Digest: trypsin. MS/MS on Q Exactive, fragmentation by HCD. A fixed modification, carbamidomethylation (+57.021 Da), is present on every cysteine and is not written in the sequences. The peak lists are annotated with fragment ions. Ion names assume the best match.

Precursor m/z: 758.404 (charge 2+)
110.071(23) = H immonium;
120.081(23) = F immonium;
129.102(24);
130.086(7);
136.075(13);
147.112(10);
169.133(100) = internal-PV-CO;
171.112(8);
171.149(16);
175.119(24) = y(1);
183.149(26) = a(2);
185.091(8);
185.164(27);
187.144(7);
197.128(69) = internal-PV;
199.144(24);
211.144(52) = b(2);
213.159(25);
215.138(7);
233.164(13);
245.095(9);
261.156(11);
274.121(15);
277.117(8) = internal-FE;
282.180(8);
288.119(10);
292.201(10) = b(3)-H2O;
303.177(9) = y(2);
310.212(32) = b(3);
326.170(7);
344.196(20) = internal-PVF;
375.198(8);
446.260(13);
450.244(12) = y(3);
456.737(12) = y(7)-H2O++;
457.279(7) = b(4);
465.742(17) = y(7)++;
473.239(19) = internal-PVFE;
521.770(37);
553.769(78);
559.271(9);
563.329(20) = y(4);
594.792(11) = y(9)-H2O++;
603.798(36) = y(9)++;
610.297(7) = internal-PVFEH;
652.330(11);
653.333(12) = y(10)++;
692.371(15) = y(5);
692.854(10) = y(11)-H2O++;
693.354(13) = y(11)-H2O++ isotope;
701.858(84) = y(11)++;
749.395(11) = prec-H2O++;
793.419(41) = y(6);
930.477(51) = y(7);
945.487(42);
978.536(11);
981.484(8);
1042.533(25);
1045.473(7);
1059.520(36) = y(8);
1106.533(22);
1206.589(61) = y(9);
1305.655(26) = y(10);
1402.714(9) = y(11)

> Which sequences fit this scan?
IPVFEHTELFQR
P(correct): 99%

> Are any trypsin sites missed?
No site was missed.

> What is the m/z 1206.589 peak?
m/z: 1206.589 | Ion: y(9) | Description: the last 9 residues (FEHTELFQR), charge 1+